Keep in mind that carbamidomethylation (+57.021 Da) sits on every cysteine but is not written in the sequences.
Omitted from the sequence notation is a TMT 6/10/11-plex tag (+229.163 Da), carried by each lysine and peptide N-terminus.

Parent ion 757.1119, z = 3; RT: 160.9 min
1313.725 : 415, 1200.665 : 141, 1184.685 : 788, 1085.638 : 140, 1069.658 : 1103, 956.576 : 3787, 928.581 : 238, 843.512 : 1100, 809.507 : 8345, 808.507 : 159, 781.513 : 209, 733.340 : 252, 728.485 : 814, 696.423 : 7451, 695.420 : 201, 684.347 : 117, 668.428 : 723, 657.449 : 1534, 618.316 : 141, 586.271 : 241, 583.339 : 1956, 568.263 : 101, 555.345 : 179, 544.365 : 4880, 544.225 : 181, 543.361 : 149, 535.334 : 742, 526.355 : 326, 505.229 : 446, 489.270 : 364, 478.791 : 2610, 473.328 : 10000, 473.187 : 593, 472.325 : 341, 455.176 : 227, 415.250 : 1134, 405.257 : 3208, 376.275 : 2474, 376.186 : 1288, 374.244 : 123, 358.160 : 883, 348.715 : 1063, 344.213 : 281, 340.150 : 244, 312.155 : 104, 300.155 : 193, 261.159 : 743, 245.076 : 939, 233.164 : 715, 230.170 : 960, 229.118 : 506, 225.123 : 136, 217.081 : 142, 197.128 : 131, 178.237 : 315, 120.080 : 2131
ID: NAPAIIFIDELDAIAPK
Match probability: 99%
Formula: C100[13C]8H175N21[15N]2O29
Error: +0.2 ppm
Intensity explained: 85%
Bonds covered: 15 of 16
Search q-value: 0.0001
From protein: Transitional endoplasmic reticulum ATPase (VCP, A0ABI7XMA1)
Taxon: Felis catus
Neutral mass: 2268.314 Da
Residues whose order the peaks leave open: P3-A4
Ions assigned: y1 (376.275), y2 (473.328), y3 (544.365), y4 (657.449), y5 (728.485), y6 (843.512), y8 (1085.638), y9 (1200.665), b1 (344.213), b2 (415.250), b4 (583.339), b5 (696.423), b6 (809.507), b7 (956.576), b8 (1069.658), b9 (1184.685), b10 (1313.725), y3-H2O (526.355), a4 (555.345), a5 (668.428), a6 (781.513), a7 (928.581), internal DE-CO (217.081), internal ID (229.118), internal IF-CO (233.164), internal DE (245.076), internal IF (261.159), internal LDA (300.155), internal IDE-H2O (340.150), internal IDE (358.160), internal IIF (374.244), internal FID (376.186), internal DELD (473.187), internal IFID (489.270), internal FIDE (505.229), immonium F (120.080), tag ion (230.170)

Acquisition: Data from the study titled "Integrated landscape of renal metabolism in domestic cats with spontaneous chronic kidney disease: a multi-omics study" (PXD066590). Species of origin: Felis catus. Experimental condition: material: kidney medulla. The digesting enzyme was trypsin. Measurements were performed with Orbitrap Fusion Lumos as the instrument.